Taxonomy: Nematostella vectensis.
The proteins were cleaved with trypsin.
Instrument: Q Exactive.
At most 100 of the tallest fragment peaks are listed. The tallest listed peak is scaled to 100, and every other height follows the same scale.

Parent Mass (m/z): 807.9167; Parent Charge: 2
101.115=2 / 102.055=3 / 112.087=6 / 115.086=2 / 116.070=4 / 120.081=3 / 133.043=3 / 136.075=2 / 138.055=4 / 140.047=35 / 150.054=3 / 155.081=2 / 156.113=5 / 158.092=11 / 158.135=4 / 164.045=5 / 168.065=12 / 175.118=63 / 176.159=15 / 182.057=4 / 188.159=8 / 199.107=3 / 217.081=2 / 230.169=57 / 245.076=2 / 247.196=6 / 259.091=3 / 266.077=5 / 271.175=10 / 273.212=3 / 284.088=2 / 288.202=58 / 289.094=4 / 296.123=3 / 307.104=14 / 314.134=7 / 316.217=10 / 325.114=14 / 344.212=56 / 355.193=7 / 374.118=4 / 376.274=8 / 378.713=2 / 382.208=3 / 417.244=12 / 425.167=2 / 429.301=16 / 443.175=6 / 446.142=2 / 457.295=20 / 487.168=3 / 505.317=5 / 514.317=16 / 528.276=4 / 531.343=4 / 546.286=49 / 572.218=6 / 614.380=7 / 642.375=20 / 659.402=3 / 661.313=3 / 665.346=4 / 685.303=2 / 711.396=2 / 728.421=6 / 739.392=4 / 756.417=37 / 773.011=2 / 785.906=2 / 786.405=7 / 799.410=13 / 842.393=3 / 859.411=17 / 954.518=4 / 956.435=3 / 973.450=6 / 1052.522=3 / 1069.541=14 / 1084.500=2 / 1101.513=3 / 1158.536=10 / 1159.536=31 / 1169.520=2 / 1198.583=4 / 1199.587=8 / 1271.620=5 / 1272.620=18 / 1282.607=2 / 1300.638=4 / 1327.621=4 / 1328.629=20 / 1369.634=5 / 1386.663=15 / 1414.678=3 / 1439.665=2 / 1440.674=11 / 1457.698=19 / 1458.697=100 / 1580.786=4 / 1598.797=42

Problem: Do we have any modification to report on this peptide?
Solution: Yes. Mods: a TMT 6/10/11-plex tag on the N-terminus.

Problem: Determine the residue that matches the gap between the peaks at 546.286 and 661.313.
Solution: Difference 115.027, in line with aspartate (D) (residue mass 115.027).

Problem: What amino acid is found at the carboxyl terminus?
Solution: Arginine (R).

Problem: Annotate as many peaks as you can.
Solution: 102.055 E immonium | 112.087 R-17 immonium | 158.092 y1-17 | 175.118 y1 | 199.107 internal PT | 217.081 internal TD | 230.169 cleaved tag | 245.076 internal DE | 259.091 internal EE | 271.175 y2-17 | 288.202 y2 | 296.123 internal PTD-18 | 314.134 internal PTD | 316.217 a1 | 344.212 b1 | 374.118 internal DEE | 417.244 y3 | 429.301 a2 | 443.175 internal PTDE | 457.295 b2 | 514.317 b3 | 528.276 y4-18 | 546.286 y4 | 572.218 internal PTDEE | 614.380 a4 | 642.375 b4 | 661.313 y5 | 685.303 internal PTDEEI | 728.421 a5 | 739.392 b5-17 | 756.417 b5 | 842.393 y7-17 | 859.411 y7 | 954.518 b7 | 956.435 y8-17 | 973.450 y8 | 1052.522 b8-17 | 1069.541 b8 | 1101.513 y9 | 1158.536 y10 | 1198.583 b9 | 1271.620 y11 | 1327.621 b10

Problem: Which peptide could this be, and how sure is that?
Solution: [TMT6plex]-NLGQNPTDEEIR
Chance of being right: 99%

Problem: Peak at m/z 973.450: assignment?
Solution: mz=973.450; ion=y8; description=the last 8 residues (NPTDEEIR), charge 1+

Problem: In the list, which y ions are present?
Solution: y1, y2, y3, y4, y5, y7, y8, y9, y10 and y11.